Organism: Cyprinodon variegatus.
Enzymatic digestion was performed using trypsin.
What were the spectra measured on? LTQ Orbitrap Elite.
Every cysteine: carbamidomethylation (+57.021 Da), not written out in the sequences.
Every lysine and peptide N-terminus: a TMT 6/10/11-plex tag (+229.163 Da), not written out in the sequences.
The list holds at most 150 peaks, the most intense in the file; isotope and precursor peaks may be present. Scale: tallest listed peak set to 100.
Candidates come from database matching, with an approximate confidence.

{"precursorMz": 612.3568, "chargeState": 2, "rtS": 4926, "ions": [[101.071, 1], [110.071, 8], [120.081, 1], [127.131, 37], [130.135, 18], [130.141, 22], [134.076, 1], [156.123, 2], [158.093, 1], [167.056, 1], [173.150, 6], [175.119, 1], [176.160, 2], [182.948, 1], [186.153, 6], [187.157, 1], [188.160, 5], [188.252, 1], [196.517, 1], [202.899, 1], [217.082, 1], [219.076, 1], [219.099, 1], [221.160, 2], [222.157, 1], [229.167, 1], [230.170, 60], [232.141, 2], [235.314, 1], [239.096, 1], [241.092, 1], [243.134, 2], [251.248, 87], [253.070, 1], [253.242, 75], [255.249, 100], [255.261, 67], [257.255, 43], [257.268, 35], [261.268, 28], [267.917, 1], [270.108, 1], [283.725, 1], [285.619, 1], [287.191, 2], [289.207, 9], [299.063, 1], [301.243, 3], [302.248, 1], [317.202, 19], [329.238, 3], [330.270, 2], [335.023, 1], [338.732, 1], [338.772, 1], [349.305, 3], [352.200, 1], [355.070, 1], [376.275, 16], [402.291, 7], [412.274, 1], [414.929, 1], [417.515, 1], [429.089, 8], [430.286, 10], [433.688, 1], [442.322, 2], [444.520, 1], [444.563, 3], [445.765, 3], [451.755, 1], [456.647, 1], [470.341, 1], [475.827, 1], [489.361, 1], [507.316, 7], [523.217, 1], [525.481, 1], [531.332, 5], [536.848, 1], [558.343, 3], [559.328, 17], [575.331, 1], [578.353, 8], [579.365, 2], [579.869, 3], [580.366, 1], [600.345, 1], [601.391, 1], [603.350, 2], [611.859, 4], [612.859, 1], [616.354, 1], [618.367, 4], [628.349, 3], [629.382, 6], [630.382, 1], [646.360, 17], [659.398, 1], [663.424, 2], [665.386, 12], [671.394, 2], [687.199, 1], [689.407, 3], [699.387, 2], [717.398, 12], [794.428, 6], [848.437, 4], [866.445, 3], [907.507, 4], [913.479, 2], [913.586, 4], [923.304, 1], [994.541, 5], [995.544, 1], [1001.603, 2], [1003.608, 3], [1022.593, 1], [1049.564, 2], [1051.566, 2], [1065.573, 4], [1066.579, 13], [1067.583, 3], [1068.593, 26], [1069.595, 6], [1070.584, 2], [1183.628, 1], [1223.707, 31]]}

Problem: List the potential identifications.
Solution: SLESAMK
P(correct): 0.99
Also possible: none

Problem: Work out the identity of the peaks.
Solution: reporter (127.131); reporter (130.135); reporter (130.141); whole tag (230.170); a1 (289.207); b1 (317.202); y1 (376.275); a2 (402.291); b2-H2O (412.274); b2 (430.286); y2 (507.316); a3 (531.332); b3 (559.328); y3 (578.353); p-H2O 2+ (603.350); a4 (618.367); b4-H2O (628.349); b4 (646.360); y4 (665.386); a5 (689.407); b5-H2O (699.387); b5 (717.398); y5 (794.428); b6 (848.437); y6 (907.507); p (1223.707)